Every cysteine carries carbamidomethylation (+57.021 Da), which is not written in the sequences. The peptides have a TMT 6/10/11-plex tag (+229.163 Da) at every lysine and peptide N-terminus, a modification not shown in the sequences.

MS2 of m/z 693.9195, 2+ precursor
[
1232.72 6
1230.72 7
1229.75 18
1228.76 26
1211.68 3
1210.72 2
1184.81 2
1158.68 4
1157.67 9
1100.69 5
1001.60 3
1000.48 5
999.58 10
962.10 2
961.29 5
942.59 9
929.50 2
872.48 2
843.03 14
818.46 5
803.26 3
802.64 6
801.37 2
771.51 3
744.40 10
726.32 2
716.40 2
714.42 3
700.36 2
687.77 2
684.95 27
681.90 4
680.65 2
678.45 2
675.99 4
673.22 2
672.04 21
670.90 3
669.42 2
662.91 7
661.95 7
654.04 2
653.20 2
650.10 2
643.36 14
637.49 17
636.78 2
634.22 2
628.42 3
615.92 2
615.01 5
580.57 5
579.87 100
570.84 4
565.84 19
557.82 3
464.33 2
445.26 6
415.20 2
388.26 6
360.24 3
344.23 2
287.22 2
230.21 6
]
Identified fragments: y7 = 942.59 | y8 +G = 999.58 | y9 +T = 1100.69 | b1 +G = 287.22 | b2 +T = 388.26 | b3 +G = 445.26 | b7 = 801.37 | b8 +K = 1158.68 | b8 2+ = 579.87 | a2 = 360.24 | b5 or y4 = 643.36 | b6 or y5 = 744.40 | prec-H2O 2+ = 684.95 | y8 M+1 = 1000.48
Sequences that fit:
1) GTGPTTGKPL - 98%
Formula: C56[13C]8H109N13[15N]2O18; Monoisotopic mass: 1385.8284 Da; Precursor error: -2.9 ppm; Intensity explained: 43%; Bonds covered: 5 of 9; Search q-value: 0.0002; Measured neutral mass: 1385.824 Da; Cleavage: one end was not made by the enzyme; Order not shown by the fragments: P4-G7, P9-L10

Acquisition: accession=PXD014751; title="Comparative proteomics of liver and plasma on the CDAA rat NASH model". Derived from Rattus norvegicus. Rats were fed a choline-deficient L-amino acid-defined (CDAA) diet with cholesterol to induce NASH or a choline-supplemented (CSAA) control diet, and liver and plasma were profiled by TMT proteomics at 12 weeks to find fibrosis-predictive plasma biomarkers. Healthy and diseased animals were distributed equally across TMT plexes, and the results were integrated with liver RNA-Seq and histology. Conditions of this sample: strain: Han Wistar (RjHan:WI); time: 12 weeks on diet; diet: CDAA and CSAA animals mixed in one TMT plex. Protease used: trypsin. Acquisition details: instrument Orbitrap Fusion Lumos, fragmentation CID. The fragment scans are low resolution (about ±0.5 m/z).